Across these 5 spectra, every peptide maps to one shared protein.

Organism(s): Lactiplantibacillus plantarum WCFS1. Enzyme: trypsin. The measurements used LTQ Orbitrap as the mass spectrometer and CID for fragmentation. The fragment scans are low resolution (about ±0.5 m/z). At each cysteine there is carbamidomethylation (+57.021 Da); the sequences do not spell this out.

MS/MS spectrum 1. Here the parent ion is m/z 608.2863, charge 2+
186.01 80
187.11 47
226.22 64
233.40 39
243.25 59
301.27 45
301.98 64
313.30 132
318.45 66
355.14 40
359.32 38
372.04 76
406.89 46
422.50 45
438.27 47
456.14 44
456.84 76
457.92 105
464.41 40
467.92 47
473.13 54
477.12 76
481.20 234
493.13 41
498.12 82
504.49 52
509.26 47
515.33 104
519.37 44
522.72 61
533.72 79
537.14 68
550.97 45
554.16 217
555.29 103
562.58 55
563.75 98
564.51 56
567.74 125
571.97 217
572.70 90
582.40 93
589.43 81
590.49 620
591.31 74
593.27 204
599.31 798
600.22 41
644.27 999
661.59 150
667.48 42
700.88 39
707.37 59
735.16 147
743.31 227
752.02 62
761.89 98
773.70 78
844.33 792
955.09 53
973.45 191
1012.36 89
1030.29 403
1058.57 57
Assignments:
ion	m/z
y4	481.20
y5 +Y	644.27
y6 +V	743.31
y7 +T	844.33
y8 +E	973.45
y9 +G	1030.29
b2 +NA	186.01
b5 +GET	473.13
b7 +VY	735.16
b9 +YN	1012.36
b4-NH3	355.14
b5-NH3	456.14
b6-H2O	554.16
precursor-H2O²⁺	599.31
b6-H2O 13C	555.29
Match: NAGETVYYNGK (confidence 99%)

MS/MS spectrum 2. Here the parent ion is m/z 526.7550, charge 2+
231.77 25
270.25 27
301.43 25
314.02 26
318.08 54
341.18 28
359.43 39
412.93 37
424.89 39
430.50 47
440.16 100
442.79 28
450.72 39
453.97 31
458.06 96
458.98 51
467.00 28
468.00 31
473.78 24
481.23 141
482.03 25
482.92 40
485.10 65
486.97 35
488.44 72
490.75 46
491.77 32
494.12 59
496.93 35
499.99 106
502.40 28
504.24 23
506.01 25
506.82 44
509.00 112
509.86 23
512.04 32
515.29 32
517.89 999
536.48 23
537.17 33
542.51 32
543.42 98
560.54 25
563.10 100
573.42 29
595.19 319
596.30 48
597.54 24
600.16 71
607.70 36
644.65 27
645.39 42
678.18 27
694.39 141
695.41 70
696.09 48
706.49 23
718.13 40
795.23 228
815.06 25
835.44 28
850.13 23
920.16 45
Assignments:
ion	m/z
y3 +NGK	318.08
y4 +Y	481.23
y5 +N	595.19
y6 +V	694.39
y7 +T	795.23
b5	458.06
b4-H2O	341.18
b5-H2O	440.16
b7-NH3	718.13
precursor-H2O²⁺	517.89
y4 13C	482.03
y5 13C	596.30
y6 13C	695.41
Match: AGETVNYNGK (confidence 99%)

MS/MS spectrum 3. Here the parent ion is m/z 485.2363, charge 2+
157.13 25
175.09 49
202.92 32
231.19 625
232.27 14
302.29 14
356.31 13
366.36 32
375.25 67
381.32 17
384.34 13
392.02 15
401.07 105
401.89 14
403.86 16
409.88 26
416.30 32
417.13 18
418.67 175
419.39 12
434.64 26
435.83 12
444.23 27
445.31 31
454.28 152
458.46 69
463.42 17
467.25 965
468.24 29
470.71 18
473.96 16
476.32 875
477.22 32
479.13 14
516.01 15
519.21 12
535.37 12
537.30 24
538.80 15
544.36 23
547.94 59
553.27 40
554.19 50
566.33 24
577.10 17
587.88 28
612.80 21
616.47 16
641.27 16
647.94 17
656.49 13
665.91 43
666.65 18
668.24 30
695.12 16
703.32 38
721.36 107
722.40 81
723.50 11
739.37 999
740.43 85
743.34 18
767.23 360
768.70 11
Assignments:
ion	m/z
y2 +PD	231.19
y5 +HNA	553.27
y7 +TI	767.23
y8²⁺ +T	434.64
b2 +TT	202.92
b5 +TIH	554.19
b6 +N	668.24
b7 +A	739.37
b8²⁺ +P	418.67
b7-H2O	721.36
a2	175.09
precursor-H2O²⁺	476.32
b7 13C	740.43
Match: TTTIHNAPD (confidence 99%)

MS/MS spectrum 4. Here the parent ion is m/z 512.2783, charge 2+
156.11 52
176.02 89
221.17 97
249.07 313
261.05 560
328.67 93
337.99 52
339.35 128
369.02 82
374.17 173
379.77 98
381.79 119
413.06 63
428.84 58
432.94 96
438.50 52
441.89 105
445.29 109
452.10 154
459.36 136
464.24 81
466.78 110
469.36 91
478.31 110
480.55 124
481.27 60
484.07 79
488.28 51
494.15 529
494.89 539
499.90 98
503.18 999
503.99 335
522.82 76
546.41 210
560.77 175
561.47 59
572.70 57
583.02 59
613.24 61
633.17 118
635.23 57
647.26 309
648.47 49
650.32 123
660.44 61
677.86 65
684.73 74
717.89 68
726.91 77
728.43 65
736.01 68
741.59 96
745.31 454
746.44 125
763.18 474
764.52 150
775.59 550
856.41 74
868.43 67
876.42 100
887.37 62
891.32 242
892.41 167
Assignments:
ion	m/z
y2 +KN	261.05
y3 +I	374.17
y4 +A	445.29
y5 +T	546.41
y6 +T	647.26
y7 +Q	775.59
y8 +T	876.42
b2 +FT	249.07
b4 +QT	478.31
b6 +TA	650.32
b7 +I	763.18
b8 +K	891.32
b6-NH3	633.17
b7-H2O	745.31
a2	221.17
precursor-H2O²⁺	503.18
b7-H2O 13C	746.44
b8 13C	892.41
Match: FTQTTAIKN (confidence 99%)

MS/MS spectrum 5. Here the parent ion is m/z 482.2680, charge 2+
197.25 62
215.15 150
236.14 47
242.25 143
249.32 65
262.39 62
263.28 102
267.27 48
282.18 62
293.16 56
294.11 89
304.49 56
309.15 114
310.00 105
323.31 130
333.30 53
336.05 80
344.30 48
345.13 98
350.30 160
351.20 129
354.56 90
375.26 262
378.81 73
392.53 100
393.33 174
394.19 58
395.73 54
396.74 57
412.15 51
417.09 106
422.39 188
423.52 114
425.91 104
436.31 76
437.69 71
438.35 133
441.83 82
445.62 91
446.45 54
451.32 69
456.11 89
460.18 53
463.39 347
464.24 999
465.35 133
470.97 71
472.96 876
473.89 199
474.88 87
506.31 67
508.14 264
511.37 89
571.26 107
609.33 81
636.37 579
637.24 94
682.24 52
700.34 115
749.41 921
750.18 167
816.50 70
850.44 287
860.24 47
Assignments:
ion	m/z
y3 +AFR	393.33
y4 +D	508.14
y5 +Q	636.37
y6 +I	749.41
y7 +T	850.44
y7²⁺	425.91
b2 +IT	215.15
b4 +IQ	456.11
b5 +D	571.26
b2-H2O	197.25
b4-H2O	438.35
y3-H2O or y6²⁺	375.26
precursor-H2O²⁺	472.96
y3 13C	394.19
y5 13C	637.24
Match: ITIQDAFR (confidence 99%)

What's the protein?
Cell wall hydrolase/muramidase (acm2, F9URD9).

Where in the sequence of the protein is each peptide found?
ITIQDAFR (316-323), TTTIHNAPD (424-432), AGETVNYNGK (443-452), NAGETVYYNGK (519-529), FTQTTAIKN (651-659).

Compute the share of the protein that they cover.
Sequence coverage: 47/785 residues, 6%.